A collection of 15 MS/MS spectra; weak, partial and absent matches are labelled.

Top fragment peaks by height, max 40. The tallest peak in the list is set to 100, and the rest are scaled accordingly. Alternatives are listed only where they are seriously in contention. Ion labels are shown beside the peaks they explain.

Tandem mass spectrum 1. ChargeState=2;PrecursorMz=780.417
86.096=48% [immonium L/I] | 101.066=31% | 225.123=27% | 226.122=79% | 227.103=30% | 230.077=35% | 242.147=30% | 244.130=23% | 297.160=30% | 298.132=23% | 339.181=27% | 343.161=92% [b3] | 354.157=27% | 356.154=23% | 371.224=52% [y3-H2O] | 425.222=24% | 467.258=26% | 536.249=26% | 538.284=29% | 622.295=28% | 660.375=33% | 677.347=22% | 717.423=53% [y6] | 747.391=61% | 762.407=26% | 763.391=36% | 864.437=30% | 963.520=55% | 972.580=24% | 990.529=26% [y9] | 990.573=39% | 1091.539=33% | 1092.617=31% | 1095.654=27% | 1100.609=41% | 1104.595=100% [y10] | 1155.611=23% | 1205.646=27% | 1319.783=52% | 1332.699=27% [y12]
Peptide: LNDLNSSVSQLELK, probability 90%
Chemical formula: C66H114N18O25
Backbone bonds with an ion: 5 of 13
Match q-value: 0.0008
Species: Homo sapiens

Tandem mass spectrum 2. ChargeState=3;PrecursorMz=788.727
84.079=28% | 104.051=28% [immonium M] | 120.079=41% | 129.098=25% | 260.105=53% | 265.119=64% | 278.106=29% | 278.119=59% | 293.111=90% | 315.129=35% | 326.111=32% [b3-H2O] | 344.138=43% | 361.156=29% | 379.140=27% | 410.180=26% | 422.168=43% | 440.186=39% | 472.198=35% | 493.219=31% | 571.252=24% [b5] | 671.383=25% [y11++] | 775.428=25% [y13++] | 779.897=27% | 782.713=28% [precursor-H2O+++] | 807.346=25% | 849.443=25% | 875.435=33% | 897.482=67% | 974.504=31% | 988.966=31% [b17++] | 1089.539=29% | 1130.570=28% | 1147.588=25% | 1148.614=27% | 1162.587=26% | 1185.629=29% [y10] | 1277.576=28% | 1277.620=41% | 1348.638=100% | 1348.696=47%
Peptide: (pyro)-QTMQVDEHARPQTTLEQLQK, probability 90%
Chemical formula: C99H162N30O35S
Backbone bonds with an ion: 5 of 19
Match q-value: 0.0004
Species: Homo sapiens

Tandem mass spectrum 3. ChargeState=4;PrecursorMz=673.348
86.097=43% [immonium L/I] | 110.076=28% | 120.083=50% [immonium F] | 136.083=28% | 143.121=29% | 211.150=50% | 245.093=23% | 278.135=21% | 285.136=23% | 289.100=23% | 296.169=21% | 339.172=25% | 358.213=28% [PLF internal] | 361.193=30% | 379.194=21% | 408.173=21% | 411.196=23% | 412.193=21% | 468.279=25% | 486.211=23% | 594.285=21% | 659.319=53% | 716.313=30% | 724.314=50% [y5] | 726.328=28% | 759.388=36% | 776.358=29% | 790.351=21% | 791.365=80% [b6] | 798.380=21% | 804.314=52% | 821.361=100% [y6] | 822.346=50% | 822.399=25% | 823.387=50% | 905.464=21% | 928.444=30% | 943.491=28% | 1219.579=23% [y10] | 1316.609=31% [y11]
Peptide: FELC(cam)QLLPLFLPPTTVPPEC(cam)YR, probability 60%

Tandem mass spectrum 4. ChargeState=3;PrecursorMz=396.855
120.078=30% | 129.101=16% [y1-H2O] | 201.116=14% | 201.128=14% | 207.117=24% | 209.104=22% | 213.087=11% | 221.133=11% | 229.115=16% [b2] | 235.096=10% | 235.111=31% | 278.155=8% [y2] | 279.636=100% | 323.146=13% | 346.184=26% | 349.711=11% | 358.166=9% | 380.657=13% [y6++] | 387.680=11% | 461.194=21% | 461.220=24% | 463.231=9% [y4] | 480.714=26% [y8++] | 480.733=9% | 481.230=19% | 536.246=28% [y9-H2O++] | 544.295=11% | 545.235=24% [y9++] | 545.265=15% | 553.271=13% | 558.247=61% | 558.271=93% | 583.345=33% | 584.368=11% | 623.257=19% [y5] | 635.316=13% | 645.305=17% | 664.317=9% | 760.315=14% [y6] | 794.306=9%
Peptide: VEVTHC(cam)GQMK, probability 99%
Chemical formula: C48H81N15O16S2
Backbone bonds with an ion: 6 of 9
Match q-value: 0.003

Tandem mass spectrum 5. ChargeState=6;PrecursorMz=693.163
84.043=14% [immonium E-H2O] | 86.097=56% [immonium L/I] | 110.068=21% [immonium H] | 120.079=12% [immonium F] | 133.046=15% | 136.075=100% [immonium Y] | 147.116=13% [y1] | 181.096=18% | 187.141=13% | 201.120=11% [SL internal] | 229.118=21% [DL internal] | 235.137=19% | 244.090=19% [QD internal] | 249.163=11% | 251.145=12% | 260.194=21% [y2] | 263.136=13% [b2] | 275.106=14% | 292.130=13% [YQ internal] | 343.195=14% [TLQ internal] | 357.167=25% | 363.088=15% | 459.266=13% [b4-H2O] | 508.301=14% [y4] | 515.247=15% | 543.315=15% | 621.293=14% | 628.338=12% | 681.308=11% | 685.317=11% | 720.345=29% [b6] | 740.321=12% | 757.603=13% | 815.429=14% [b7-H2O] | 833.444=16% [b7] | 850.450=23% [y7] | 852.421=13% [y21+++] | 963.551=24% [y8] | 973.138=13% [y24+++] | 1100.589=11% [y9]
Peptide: VYTLQDLLYQSDC(cam)VSLHC(cam)NLNEHNHHLINDFTIK, probability 90%
Chemical formula: C182H277N51O57S2
Backbone bonds with an ion: 11 of 33
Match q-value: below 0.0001
Species: Homo sapiens

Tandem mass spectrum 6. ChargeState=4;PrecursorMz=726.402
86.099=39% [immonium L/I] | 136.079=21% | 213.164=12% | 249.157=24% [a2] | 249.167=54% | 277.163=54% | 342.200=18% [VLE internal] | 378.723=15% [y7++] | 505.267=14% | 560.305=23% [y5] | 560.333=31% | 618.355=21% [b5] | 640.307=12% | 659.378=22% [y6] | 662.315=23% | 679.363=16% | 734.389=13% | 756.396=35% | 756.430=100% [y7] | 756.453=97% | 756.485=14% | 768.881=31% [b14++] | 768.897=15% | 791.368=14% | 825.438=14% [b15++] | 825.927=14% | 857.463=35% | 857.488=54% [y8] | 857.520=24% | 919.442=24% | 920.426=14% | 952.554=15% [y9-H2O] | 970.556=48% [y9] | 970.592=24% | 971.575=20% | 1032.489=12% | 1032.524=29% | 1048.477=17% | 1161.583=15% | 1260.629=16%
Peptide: YLVLEPDAHAAVQELLAVLTPVTNVAR, probability 90%
Chemical formula: C132H216N34O39
Backbone bonds with an ion: 8 of 26
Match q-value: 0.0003
Species: Homo sapiens

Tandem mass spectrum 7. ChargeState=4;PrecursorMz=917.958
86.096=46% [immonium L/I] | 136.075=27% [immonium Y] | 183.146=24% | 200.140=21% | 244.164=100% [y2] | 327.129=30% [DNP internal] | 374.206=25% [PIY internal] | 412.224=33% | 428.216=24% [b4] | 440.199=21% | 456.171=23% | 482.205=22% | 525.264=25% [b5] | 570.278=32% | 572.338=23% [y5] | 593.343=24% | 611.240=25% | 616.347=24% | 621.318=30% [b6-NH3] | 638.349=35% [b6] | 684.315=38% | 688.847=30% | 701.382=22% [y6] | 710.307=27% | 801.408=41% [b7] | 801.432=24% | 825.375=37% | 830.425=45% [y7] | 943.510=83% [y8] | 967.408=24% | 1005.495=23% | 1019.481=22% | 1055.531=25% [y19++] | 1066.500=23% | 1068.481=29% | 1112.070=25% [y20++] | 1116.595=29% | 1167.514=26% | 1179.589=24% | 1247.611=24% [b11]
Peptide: VVDNPIYLSDMGAALTGAESHELQDVLEETNIPK, probability 90%
Chemical formula: C159H254N40O57S
Backbone bonds with an ion: 12 of 33
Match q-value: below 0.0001
Species: Homo sapiens

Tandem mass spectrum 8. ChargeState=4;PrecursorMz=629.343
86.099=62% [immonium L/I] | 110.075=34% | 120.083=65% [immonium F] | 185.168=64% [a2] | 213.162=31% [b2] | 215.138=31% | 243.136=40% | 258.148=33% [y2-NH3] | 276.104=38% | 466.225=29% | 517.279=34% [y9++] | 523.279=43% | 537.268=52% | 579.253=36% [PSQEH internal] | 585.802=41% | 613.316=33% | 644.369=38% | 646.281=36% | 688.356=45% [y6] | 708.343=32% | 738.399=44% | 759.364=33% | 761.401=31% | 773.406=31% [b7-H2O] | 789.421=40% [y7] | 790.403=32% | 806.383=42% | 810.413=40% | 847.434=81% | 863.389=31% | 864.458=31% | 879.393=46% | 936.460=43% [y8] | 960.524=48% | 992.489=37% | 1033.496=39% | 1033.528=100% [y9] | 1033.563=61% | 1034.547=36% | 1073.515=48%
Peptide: VIPSQEHLNGPLPVPFTNGEIQK, probability 60%

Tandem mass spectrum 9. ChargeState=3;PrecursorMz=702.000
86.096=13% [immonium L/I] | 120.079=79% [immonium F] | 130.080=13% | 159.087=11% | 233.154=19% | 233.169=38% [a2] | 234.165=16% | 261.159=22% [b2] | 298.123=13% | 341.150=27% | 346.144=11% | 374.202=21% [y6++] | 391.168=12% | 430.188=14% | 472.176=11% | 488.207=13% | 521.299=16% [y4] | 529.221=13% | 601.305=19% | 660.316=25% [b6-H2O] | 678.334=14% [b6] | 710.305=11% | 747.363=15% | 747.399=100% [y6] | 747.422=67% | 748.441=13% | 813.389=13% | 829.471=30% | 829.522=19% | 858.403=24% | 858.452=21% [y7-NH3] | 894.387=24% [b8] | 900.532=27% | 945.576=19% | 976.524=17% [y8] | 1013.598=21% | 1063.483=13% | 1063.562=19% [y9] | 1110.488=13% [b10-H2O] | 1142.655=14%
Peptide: FLSGSWSEFSTQPENFLK, probability 90%
Chemical formula: C98H138N22O30
Backbone bonds with an ion: 7 of 17
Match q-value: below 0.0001
Species: Homo sapiens

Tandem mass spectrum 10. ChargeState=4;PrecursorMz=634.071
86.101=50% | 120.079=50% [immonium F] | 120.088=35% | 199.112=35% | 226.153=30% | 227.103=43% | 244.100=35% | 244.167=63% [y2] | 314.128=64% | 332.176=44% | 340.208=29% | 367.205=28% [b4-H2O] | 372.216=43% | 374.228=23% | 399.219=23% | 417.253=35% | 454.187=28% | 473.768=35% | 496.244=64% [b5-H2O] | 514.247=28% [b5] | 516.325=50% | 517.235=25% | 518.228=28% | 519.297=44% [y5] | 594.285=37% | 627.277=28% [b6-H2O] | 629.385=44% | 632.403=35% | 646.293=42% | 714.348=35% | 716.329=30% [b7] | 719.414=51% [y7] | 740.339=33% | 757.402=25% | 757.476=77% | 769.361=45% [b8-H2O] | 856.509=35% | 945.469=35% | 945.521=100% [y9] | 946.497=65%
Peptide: ELAAEMAAAFLNENLPESIFGAPK, probability 90%
Chemical formula: C114H177N27O36S
Backbone bonds with an ion: 6 of 23
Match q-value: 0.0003
Species: Homo sapiens

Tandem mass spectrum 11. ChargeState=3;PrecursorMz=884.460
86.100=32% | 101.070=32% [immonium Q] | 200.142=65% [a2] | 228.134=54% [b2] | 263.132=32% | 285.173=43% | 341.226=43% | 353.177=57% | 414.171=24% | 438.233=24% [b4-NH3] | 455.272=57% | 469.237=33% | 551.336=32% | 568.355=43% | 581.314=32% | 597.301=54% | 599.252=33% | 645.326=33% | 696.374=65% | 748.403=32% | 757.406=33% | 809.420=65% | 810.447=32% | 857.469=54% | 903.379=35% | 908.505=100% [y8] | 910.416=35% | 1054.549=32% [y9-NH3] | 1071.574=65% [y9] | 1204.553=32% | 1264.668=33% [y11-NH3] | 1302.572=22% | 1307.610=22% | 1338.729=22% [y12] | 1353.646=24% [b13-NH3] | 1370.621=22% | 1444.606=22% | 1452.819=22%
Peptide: NIINLLGAC(cam)TQDGPLYVIVEYASK, probability 60%

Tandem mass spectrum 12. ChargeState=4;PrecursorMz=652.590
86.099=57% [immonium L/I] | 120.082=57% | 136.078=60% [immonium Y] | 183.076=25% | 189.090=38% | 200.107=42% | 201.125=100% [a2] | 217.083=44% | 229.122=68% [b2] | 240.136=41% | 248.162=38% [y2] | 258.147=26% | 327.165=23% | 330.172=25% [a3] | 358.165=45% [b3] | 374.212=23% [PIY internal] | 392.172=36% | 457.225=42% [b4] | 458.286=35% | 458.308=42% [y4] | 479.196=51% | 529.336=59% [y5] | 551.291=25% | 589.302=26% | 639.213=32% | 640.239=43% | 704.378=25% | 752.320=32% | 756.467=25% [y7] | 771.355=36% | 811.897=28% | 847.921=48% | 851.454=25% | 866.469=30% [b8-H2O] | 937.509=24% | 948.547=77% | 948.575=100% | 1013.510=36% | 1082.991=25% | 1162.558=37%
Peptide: DIEVLEGKPIYVDC(cam)YGNLAPLTK, probability 90%
Chemical formula: C118H187N27O37S
Backbone bonds with an ion: 7 of 22
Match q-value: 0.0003
Species: Homo sapiens

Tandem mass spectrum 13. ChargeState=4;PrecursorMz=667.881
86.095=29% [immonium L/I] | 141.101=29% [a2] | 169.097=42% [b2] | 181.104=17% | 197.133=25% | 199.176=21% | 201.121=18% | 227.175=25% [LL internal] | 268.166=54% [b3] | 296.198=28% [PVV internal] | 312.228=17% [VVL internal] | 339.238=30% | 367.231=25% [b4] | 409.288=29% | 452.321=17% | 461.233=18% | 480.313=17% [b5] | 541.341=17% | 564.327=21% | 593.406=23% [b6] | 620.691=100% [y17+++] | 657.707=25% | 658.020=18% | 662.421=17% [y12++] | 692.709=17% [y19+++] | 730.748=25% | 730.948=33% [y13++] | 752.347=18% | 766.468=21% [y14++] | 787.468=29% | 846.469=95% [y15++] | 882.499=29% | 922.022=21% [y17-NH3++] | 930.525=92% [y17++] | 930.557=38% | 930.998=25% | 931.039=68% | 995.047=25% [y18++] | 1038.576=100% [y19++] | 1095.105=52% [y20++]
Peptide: APVVLLSEPAC(cam)AHALEALATLLRPR, probability 90%
Chemical formula: C119H202N34O33S
Backbone bonds with an ion: 11 of 24
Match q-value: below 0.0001
Species: Homo sapiens

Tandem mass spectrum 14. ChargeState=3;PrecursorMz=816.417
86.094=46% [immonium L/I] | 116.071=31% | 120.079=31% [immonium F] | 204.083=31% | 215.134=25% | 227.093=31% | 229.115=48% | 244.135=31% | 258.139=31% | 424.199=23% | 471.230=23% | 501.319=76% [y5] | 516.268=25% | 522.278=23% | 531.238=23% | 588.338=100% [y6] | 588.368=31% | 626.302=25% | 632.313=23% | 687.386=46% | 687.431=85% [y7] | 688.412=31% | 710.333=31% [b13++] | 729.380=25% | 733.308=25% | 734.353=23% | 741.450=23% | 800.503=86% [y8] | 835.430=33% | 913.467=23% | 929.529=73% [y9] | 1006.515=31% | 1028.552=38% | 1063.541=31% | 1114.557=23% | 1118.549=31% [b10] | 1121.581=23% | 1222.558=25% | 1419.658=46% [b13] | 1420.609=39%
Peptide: AVC(cam)GFHLGYLDGEVELVSGVVAR, probability 90%
Chemical formula: C109H171N29O33S
Backbone bonds with an ion: 7 of 22
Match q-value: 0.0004
Species: Homo sapiens

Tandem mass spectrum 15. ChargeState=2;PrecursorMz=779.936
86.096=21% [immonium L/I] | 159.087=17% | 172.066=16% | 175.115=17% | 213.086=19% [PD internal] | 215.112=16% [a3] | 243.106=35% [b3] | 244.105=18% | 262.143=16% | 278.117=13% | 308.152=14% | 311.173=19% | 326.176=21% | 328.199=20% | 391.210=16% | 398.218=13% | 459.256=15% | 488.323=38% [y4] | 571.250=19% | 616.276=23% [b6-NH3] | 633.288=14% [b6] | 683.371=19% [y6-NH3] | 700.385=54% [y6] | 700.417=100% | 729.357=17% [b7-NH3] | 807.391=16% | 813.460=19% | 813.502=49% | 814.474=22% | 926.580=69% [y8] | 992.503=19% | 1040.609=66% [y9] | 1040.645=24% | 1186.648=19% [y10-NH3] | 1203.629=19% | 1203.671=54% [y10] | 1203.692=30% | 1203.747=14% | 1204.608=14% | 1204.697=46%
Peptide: GNAIYNLLPDIISR, probability 90%
Chemical formula: C70H115N19O21
Backbone bonds with an ion: 6 of 13
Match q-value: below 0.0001
Species: Homo sapiens

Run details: organism=Homo sapiens. The peptides come from proteins digested with trypsin. The measurements were made on TripleTOF 5600.